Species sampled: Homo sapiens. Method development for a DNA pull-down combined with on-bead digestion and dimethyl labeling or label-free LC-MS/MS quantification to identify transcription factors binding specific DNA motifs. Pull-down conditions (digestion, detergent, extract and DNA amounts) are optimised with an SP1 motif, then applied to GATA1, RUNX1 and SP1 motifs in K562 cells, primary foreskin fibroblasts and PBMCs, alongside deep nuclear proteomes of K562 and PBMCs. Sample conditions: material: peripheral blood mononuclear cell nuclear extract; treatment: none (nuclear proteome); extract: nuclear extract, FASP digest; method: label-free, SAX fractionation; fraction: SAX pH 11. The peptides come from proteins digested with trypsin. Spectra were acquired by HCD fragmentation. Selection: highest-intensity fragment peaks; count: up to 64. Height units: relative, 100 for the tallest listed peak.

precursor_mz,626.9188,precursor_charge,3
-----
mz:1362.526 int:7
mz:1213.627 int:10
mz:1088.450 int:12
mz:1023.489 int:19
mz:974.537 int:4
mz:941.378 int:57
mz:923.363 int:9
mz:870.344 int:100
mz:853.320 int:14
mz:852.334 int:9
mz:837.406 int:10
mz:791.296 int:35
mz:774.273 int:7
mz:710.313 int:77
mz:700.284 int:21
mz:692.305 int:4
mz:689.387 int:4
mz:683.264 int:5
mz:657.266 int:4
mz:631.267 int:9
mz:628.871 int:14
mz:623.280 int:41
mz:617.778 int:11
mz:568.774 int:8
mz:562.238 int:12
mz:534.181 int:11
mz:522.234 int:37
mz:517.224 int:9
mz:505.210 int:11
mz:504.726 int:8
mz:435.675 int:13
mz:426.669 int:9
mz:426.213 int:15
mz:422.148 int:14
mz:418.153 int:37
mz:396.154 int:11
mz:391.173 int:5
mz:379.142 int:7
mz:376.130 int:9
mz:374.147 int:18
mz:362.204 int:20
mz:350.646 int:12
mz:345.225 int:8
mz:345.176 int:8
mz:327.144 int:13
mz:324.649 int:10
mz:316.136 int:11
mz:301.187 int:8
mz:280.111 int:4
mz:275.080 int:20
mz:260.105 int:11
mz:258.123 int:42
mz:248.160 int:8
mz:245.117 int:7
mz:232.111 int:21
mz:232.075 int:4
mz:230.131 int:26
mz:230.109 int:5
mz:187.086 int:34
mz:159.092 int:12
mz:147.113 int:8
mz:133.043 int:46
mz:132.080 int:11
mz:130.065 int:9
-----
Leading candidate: AWC(+57.02)VNC(+57.02)FAC(+57.02)STC(+57.02)NTK (very strong)
Modified residues: carbamidomethylation on C3, carbamidomethylation on C6, carbamidomethylation on C9 and carbamidomethylation on C12; Formula: C76H115N23O25S4; Monoisotopic mass: 1877.7317 Da; Share of listed intensity explained: 73%; Bonds covered: 13 of 14; Protein match: LIM and senescent cell antigen-like-containing domain protein 1 (LIMS1, P48059); Position in protein: 270-284; Taxon: Homo sapiens; Precursor neutral mass: 1877.735 Da; Residues whose order the peaks leave open: A1-W2
Annotation: {"147.113": "y1", "248.160": "y2", "362.204": "y3", "522.234": "y4", "623.280": "y5", "710.313": "y6", "870.344": "y7", "435.675": "y7^2", "941.378": "y8", "1088.450": "y9", "1362.526": "y11", "258.123": "b2", "418.153": "b3", "517.224": "b4", "631.267": "b5", "791.296": "b6", "345.176": "y3-17", "505.210": "y4-17", "692.305": "y6-18", "852.334": "y7-18", "853.320": "y7-17", "426.669": "y7-18^2", "923.363": "y8-18", "774.273": "b6-17", "230.131": "a2", "232.075": "internal AC(+57.02)", "232.111": "internal C(+57.02)V-28", "260.105": "internal C(+57.02)V", "275.080": "internal NC(+57.02)", "374.147": "internal C(+57.02)VN", "376.130": "internal TC(+57.02)N", "379.142": "internal C(+57.02)FA", "422.148": "internal NC(+57.02)F", "534.181": "internal C(+57.02)VNC(+57.02)", "133.043": "immonium C(cam)", "159.092": "immonium W"}